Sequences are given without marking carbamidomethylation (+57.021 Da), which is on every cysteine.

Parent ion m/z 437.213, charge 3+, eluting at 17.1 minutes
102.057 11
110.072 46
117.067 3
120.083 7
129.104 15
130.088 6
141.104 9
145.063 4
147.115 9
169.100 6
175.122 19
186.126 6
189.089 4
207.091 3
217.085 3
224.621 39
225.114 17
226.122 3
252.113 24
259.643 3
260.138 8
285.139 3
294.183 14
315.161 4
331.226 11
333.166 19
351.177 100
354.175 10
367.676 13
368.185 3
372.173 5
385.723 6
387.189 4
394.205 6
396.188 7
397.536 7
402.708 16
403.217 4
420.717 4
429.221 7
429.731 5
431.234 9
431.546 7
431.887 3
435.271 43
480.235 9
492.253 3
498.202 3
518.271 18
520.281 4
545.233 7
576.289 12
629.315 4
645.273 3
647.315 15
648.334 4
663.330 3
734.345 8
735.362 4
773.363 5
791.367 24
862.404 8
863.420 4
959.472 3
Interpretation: HNVPAGSESHFK
Posterior probability: 99%
PTMs: none | Matched intensity: 65% | Protein: DNA-binding transcriptional regulator BolA (bolA, P0ABE2) | Organism: Escherichia coli | Precursor neutral mass: 1308.617 Da
Labelled peaks: {"102.057": "imm(E)", "110.072": "imm(H)", "120.083": "imm(F)", "129.104": "y1-H2O", "130.088": "y1-NH3", "147.115": "y1", "224.621": "b4 2+", "252.113": "b2", "259.643": "y4 2+", "260.138": "b5 2+", "294.183": "y2", "315.161": "y5-H2O 2+", "333.166": "b3-H2O", "351.177": "b3", "367.676": "y6 2+", "387.189": "y7-H2O 2+", "396.188": "y7 2+", "431.234": "y3", "431.546": "prec-NH3 3+", "480.235": "y9 2+", "518.271": "y4", "576.289": "b6", "629.315": "y5-H2O", "647.315": "y5", "663.330": "b7", "734.345": "y6", "773.363": "y7-H2O", "791.367": "y7", "862.404": "y8", "959.472": "y9"}

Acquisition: The analysed material came from Escherichia coli. Sample details: material: cells; extract: insoluble protein aggregates (detergent-washed pellet). enzyme=trypsin. The peptides were measured on Q Exactive HF.